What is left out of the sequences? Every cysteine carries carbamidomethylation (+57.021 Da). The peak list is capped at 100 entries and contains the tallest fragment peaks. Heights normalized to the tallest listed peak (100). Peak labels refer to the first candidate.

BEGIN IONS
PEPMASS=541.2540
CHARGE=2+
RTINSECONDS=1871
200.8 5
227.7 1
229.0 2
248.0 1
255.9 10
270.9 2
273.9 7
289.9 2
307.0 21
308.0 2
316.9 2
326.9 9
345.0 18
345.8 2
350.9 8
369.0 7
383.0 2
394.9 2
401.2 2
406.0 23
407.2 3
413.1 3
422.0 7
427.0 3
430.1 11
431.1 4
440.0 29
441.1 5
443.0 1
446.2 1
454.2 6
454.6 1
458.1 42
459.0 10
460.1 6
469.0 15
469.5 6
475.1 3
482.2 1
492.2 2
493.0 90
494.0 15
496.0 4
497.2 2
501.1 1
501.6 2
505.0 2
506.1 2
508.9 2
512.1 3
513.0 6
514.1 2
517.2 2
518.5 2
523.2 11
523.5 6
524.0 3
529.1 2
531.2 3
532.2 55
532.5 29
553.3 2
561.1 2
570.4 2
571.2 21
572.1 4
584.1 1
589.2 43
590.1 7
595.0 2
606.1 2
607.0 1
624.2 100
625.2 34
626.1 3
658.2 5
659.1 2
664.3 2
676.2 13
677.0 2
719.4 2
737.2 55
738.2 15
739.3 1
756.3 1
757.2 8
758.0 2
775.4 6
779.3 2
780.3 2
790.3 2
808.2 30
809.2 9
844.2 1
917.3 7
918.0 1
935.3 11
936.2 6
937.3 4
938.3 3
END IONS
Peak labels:
  255.9 b3-H2O
  273.9 b3
  307.0 y2
  326.9 b4-H2O
  345.0 b4
  369.0 y6^2
  406.0 y3
  407.2 y3 M+1
  430.1 a5
  440.0 b5-H2O
  441.1 b5-H2O M+1
  458.1 b5
  459.0 b5 M+1
  469.0 y8^2
  475.1 y4-H2O
  493.0 y4
  494.0 y4 M+1
  532.2 p-H2O^2
  561.1 a6
  571.2 b6-H2O
  572.1 b6-H2O M+1
  589.2 b6
  590.1 b6 M+1
  624.2 y5
  625.2 y5 M+1
  658.2 b7-H2O
  659.1 b7-H2O M+1
  676.2 b7
  677.0 b7 M+1
  737.2 y6
  738.2 y6 M+1
  757.2 b8-H2O
  758.0 b8-H2O M+1
  775.4 b8
  808.2 y7
  809.2 y7 M+1
  917.3 b9-H2O
  935.3 b9
  936.2 b9 M+1
Hits:
1. GSEALMSVCK | 99%
Modifications: only the fixed ones; Elemental formula: C43H76N12O16S2; Bonds covered: 8 of 9; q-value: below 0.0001; Measured neutral mass: 1080.493 Da; Stretches of unproven order: G1-S2

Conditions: The sample was prepared from Rhizobium cf. leguminosarum. Conditions of this sample: material: whole cell lysate; treatment: sulfoquinovose. Proteins were cut into peptides with trypsin. Acquisition details: instrument LTQ Orbitrap Elite, fragmentation CID. Low-resolution MS/MS; allow 0.5 m/z on fragment masses.